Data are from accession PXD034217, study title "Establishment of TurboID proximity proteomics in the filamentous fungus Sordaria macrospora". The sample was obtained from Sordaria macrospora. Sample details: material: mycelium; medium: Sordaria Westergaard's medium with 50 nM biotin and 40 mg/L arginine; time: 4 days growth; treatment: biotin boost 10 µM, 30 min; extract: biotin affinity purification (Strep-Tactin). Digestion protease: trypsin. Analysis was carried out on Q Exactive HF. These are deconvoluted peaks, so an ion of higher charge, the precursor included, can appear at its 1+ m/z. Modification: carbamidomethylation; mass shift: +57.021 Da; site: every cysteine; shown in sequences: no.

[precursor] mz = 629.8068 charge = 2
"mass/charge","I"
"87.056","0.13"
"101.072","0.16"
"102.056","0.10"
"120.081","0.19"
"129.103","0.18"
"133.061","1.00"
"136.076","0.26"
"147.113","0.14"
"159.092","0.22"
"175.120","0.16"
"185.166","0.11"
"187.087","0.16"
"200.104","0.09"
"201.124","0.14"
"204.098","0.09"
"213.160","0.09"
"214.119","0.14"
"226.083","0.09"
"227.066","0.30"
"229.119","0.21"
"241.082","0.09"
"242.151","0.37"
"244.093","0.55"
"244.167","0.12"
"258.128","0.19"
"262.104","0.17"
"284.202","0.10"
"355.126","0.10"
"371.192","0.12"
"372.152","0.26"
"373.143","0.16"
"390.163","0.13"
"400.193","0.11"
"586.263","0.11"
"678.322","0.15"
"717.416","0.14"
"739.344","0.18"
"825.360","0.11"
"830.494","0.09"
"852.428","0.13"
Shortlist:
- AWDNVGLLQEN [99%]
PTMs: none; Chemical formula: C55H83N15O19; Calculated mass: 1257.5990 Da; Precursor mass error: +0.1 ppm; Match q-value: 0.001; Measured neutral mass: 1257.599 Da; Peptide ends: one end was not made by the enzyme
Ion assignments:
87.056 N immonium
101.072 Q immonium
102.056 E immonium
133.061 y1
159.092 W immonium
244.093 y2-H2O
258.128 b2
262.104 y2
371.192 LQE internal
372.152 y3-H2O
390.163 y3
586.263 b5
739.344 b7-NH3
852.428 b8-NH3